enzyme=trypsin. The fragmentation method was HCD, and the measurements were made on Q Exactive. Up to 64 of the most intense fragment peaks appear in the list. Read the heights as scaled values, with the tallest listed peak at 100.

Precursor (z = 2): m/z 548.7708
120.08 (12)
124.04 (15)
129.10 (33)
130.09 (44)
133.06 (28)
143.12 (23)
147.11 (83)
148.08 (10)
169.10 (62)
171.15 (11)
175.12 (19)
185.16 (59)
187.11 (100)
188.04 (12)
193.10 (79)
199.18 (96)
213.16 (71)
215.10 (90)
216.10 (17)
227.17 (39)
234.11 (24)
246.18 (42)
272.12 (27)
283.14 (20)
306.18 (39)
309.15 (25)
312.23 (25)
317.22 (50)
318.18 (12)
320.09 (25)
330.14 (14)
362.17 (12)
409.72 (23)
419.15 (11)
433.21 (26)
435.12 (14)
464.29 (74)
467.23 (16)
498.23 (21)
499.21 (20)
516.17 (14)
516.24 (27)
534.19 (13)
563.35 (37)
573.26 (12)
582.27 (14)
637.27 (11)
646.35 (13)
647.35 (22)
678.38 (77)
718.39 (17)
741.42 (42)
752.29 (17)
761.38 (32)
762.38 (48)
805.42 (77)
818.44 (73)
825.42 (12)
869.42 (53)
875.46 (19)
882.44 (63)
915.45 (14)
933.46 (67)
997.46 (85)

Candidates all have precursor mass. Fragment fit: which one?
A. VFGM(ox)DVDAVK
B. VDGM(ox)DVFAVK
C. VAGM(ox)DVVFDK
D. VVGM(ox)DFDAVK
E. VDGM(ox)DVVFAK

B. The b and y ion matches total 5 for A, 13 for B, 3 for C, 4 for D and 11 for E.

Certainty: near certain, 99%
Matched peaks:
187.11 a2+
215.10 b2+
997.46 y9+
147.11 y1+
678.38 y6+
464.29 y4+
818.44 y8-CH4SO+
933.46 y9-CH4SO+
882.44 y8+
317.22 y3+
130.09 y1-NH3+
246.18 y2+
563.35 y5+
129.10 y1-H2O+
272.12 b3+
433.21 y8-NH3++
320.09 DGM(ox) internal
516.17 b5-H2O+
435.12 DGM(ox)D internal
534.19 b5+
825.42 y7+
318.18 VFA internal
120.08 Imm-F
362.17 DVF internal
419.15 b4+